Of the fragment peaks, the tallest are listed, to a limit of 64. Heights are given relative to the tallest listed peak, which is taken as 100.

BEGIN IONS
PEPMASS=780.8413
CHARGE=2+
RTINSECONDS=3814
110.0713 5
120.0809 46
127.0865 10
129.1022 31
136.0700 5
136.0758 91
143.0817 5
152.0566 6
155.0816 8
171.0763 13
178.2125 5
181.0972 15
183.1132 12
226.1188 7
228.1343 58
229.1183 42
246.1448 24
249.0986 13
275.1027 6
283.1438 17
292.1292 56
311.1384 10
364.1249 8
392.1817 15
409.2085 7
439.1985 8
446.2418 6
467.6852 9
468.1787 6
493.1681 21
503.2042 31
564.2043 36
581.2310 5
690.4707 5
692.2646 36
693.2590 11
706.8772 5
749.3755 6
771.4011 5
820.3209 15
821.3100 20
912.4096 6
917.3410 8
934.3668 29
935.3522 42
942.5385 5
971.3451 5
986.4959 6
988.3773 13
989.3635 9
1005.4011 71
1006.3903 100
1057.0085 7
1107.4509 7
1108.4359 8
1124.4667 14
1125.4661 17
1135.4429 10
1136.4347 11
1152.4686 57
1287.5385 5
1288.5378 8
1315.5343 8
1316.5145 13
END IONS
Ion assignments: 136.08: immonium Y, 1005.40: b9, 228.13: y2-18, 1152.47: b10, 292.13: internal-YQ, 120.08: immonium F, 229.12: y2-17, 564.20: b5, 692.26: b6, 503.20: b9^2+, 934.37: b8, 246.14: y2, 493.17: b4, 283.14: internal-FY-28, 392.18: y3-17, 820.32: b7, 988.38: b9-17, 249.10: b2, 1135.44: b10-17, 311.14: internal-FY, 467.69: b8^2+, 364.12: b3, 917.34: b8-17, 1315.53: b11, 439.20: internal-FYQ, 409.21: y3, 110.07: immonium H, 1287.54: a11
Putative peptide: [Gln->pyro-Glu]-QHDEAQQNAFYQV 99%
Modifications: cyclisation to pyroglutamate on the N-terminus | Calculated monoisotopic mass: 1559.6641 Da | Backbone bonds with an ion: 10 of 12 | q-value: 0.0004 | From protein: Immunoglobulin G-binding protein A (spa, P38507) | Residues: 38-50 | Organism: Staphylococcus aureus | Residues whose order the peaks leave open: Q1-H2, Q12-V13

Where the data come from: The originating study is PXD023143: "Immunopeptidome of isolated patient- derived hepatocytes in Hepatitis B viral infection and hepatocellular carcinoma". Source organism: Homo sapiens. Sample conditions: extract: HLA-I bound peptides (immunoprecipitation). No protease was added before measurement. The spectra come from Orbitrap Fusion Lumos, and fragmentation was by HCD.